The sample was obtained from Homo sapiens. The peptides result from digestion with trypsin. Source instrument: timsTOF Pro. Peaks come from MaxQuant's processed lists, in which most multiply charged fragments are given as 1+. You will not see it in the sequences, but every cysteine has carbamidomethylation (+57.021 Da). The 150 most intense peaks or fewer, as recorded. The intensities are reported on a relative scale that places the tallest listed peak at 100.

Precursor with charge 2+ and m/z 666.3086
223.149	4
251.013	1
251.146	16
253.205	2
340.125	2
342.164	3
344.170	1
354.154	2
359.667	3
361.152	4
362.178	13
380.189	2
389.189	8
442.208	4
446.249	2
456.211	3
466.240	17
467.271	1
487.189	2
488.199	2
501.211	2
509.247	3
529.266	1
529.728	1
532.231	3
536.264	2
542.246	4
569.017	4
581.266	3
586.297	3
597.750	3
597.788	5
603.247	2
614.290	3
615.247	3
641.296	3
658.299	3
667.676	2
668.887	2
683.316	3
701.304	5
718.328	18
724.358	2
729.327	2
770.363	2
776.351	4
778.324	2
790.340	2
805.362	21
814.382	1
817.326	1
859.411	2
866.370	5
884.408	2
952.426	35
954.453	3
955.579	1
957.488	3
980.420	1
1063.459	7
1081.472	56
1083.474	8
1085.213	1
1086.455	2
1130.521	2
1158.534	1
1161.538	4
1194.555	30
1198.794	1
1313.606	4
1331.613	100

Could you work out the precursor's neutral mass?
1330.603 Da, i.e. (m/z − 1.00728) × 2.

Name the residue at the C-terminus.
R, arginine.

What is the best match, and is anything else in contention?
{"HLEFSHDQYR": "almost certain"}

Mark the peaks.
y3 (466.240), y4 (581.266), y5 (718.328), y5++ (359.667), y6 (805.362), y7 (952.426), y8 (1081.472), y9 (1194.555), y9++ (597.788), b2 (251.146), b3 (380.189), b5 (614.290), b7 (866.370), y5-NH3 (701.304), y8-H2O (1063.459), y8-H2O++ (532.231), b3-H2O (362.178), b4-H2O (509.247), a5 (586.297), prec (1331.613), int SHD (340.125), int EFSH (501.211)

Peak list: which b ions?
b2, b3, b5 and b7.

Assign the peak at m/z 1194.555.
For m/z 1194.555, the assignment is y9: the last 9 residues (LEFSHDQYR), charge 1+.

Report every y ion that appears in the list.
y3, y4, y5, y6, y7, y8 and y9.